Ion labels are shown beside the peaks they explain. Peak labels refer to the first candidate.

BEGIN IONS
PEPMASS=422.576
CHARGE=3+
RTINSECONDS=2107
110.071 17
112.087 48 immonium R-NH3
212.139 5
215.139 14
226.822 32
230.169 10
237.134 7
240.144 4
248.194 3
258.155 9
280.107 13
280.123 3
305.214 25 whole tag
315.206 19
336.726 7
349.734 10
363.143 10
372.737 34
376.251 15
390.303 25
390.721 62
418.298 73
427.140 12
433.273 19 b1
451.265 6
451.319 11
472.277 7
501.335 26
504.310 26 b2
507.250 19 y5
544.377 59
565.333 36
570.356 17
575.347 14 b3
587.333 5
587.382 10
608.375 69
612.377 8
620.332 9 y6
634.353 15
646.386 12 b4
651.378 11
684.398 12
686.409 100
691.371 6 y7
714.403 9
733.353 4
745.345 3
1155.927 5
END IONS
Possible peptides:
* (tmtpro)-QAAALSASSR | 0.90
Modified residues: a TMTpro tag on the N-terminus; Explained intensity: 18%; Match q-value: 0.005; Organism: Bdellovibrio bacteriovorus; Stretches of unproven order: S6-R10

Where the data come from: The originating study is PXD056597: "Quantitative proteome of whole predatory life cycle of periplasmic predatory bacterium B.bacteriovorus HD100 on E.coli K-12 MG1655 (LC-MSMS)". Sample species: Bdellovibrio bacteriovorus HD100. Recorded for this sample: strain: HD100 and K-12 MG1655; material: cell pellet; genotype: wild type; medium: Ca/HEPES buffer. Digested with trypsin. The peptides were measured on Orbitrap Fusion Lumos.